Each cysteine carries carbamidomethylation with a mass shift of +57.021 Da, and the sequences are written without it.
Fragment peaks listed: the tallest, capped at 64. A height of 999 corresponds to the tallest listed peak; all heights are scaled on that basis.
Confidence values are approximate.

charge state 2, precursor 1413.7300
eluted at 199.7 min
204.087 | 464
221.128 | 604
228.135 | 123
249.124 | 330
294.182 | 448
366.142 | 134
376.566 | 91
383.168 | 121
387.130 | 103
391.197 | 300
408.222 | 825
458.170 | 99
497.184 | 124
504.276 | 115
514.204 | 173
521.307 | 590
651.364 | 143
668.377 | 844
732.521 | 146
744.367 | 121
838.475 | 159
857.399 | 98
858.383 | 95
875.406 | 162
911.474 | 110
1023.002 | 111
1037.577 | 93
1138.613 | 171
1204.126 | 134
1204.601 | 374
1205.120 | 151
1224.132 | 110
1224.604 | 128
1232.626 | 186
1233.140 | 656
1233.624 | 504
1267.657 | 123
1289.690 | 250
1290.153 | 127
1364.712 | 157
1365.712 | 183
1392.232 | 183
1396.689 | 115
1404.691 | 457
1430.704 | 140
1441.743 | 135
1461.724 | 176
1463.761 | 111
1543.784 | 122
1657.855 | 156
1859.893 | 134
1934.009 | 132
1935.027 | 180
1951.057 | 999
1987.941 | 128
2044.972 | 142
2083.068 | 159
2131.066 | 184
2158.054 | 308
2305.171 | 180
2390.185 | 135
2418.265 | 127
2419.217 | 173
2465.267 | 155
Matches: {"TFIGPGGNMPGYLRPETAQGIFLNFK as its M+1 isotope": "90%"}
Calculated mass: 2824.4371 Da
Matched intensity: 62%
Bonds covered: 16 of 25
Source protein: Glycine--tRNA ligase (GARS1, P41250)
Residues: 284-309
Organism: Homo sapiens
Observed mass: 2825.445 Da (M+1 peak)
Interpreted peaks:
* 221.13 = a2
* 228.14 = internal LN
* 249.12 = b2
* 294.18 = y2
* 391.20 = y3-NH3
* 408.22 = y3
* 504.28 = y4-NH3
* 521.31 = y4
* 668.38 = y5
* 744.37 = b8
* 838.48 = y7
* 857.40 = b9-H2O
* 858.38 = b9-NH3
* 875.41 = b9
* 1023.00 = b20++
* 1037.58 = y9
* 1138.61 = y10
* 1204.13 = y22++
* 1224.13 = y23-NH3++
* 1232.63 = y23++
* 1267.66 = y11
* 1364.71 = y12
* 1365.71 = y12 isotope
* 1404.69 = precursor-NH3++
* 1461.72 = b14
* 1859.89 = b18
* 1934.01 = y17-NH3
* 1935.03 = y17-NH3 isotope
* 1951.06 = y17
* 1987.94 = b19
* 2044.97 = b20
* 2158.05 = b21
* 2305.17 = b22
* 2390.19 = y22-NH3
* 2418.27 = b23

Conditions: Sample origin: Homo sapiens. Conditions of this sample: strain: OVISE; material: cultured cells; genotype: ARID1A mutant with tet-inducible wild-type ARID1A; treatment: doxycycline (ARID1A induction); dose: 1 µg/ml; time: 96 h; medium: RPMI 1640 with 10% fetal calf serum. Digestion: trypsin. Fragmentation: HCD.